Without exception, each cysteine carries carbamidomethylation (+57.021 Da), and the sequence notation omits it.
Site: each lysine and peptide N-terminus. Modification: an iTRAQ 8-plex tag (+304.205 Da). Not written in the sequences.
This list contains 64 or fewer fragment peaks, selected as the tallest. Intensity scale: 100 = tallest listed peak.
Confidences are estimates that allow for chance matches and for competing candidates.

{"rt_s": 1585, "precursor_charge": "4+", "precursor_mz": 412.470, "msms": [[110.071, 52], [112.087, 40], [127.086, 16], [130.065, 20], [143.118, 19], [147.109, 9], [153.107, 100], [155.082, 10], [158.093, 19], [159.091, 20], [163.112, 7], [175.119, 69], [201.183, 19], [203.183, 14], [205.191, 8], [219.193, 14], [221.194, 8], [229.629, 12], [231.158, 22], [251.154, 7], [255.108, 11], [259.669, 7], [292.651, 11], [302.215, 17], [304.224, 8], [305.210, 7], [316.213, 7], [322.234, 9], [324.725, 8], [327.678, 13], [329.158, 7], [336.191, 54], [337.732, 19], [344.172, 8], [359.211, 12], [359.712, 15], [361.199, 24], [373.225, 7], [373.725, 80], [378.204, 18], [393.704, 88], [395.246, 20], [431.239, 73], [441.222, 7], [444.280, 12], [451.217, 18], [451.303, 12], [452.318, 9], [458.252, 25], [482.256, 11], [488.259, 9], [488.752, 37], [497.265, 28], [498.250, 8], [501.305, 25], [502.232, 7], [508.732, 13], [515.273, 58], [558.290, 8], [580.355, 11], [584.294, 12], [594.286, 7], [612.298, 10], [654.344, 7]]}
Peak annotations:
175.119	y(1) +R
361.199	y(2) +W
458.252	y(3) +P
229.629	y(3)²⁺
515.273	y(4) +G
336.191	y(5)²⁺ +R
393.704	y(6)²⁺ +D
451.217	y(7)²⁺ +D
508.732	y(8)²⁺ +D
231.158	b(1)²⁺ +R
259.669	b(2)²⁺ +G
316.213	b(3)²⁺ +L
373.725	b(4)²⁺ +D
431.239	b(5)²⁺ +D
488.752	b(6)²⁺ +D
378.204	b(7)³⁺ +R
158.093	y(1)-NH3
344.172	y(2)-NH3
441.222	y(3)-NH3
497.265	y(4)-H2O
498.250	y(4)-NH3
654.344	y(5)-NH3
327.678	y(5)-NH3²⁺
501.305	b(2)-NH3
251.154	b(2)-NH3²⁺
558.290	b(7)-NH3²⁺
127.086	GP-CO internal
155.082	GP internal
329.158	DRG internal
112.087	immonium R-NH3
159.091	immonium W
Call: RGLDDDRGPWR (0.99)
Modified residues: only the fixed ones
Molecular formula: C63[13C]7H111N24[15N]O21
Calculated mass: 1645.8592 Da
Explained intensity: 62%
Backbone bonds with an ion: 10 of 10
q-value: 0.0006
Source protein: Eukaryotic translation initiation factor 3 subunit A (EIF3A, A0A452EWF9)
Position in protein: 1080-1090
Protein's organism: Capra hircus
Stretches of unproven order: none

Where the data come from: The sample originates from Capra hircus. The peptides result from digestion with trypsin. Mass spectrometer: Q Exactive HF.